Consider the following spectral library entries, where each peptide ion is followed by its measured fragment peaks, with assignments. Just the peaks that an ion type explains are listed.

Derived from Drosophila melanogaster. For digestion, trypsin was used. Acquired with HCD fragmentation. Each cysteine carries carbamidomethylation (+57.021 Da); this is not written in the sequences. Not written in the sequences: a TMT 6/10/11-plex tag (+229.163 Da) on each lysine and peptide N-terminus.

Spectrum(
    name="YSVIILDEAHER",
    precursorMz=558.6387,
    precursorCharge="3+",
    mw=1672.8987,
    peaks=[
    (102.055,168,"immonium E"),
    (110.072,624,"immonium H"),
    (112.087,87,"immonium R-NH3"),
    (136.076,84,"immonium Y"),
    (158.092,162,"y1-NH3"),
    (175.119,759,"y1"),
    (201.123,54,"int. LD-CO"),
    (209.104,133,"int. AH"),
    (229.119,115,"int. LD"),
    (230.170,625,"whole tag"),
    (239.114,73,"int. HE-CO"),
    (267.109,157,"int. HE"),
    (304.162,104,"y2"),
    (316.114,62,"int. DEA"),
    (338.145,105,"int. EAH"),
    (365.239,108,"a1"),
    (393.233,321,"b1"),
    (424.193,142,"y3-NH3"),
    (441.221,93,"y3"),
    (452.271,104,"a2"),
    (453.172,109,"int. DEAH"),
    (462.255,154,"b2-H2O"),
    (480.265,954,"b2"),
    (512.257,165,"y4"),
    (551.339,511,"a3"),
    (561.324,217,"b3-H2O"),
    (579.334,999,"b3"),
    (641.300,255,"y5"),
    (692.418,577,"b4"),
    (739.302,71,"y6-NH3"),
    (756.327,218,"y6"),
    (805.503,63,"b5"),
    (869.412,116,"y7")
]
)
Confidence: 0.99